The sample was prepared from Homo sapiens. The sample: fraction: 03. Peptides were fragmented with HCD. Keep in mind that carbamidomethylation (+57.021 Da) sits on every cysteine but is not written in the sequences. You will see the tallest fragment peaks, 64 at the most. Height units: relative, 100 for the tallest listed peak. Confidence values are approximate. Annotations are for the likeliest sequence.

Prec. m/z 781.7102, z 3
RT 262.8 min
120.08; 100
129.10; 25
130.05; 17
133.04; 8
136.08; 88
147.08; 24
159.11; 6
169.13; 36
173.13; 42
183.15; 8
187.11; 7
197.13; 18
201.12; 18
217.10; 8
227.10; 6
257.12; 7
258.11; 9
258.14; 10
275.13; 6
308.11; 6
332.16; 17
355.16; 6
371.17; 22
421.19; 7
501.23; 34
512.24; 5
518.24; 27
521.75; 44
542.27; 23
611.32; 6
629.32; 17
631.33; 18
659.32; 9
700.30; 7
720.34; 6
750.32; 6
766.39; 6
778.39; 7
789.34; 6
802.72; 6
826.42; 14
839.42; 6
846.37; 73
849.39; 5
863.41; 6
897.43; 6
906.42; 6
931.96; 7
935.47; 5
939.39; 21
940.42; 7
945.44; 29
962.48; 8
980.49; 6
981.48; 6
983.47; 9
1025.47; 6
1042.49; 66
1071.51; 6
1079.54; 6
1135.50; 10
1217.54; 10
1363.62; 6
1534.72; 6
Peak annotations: {"immonium F": 120.08, "y1-NH3": 130.05, "immonium C(cam)": 133.04, "immonium Y": 136.08, "y1": 147.08, "a2": 159.11, "int. PV-CO": 169.13, "b2": 187.11, "int. PV": 197.13, "int. PE": 227.10, "y2-H2O": 257.12, "y2-NH3": 258.11, "y2": 275.13, "int. CF": 308.11, "b3-H2O": 332.16, "int. PEQ": 355.16, "int. PLC": 371.17, "int. LCF": 421.19, "y4": 501.23, "int. PLCF": 518.24, "y9²⁺": 521.75, "int. PVGCK": 542.27, "y5": 629.32, "int. PLCFI": 631.33, "b6": 720.34, "int. PLCFIF": 778.39, "y6": 789.34, "y7": 846.37, "b7-H2O": 849.39, "y8": 945.44, "b8-H2O": 962.48, "b8": 980.49, "b8 isotope": 981.48, "y9-NH3": 1025.47, "y9": 1042.49, "y12": 1363.62}
Leading candidate: VSYPLCFIFSSPVGCKPEQQ - secure
Theoretical neutral mass: 2342.1075 Da
Error: +0.5 ppm
Bond coverage: 11 of 19
Stretches of unproven order: V1-S2, Y3-C6, F7-I8, F9-S11, P17-E18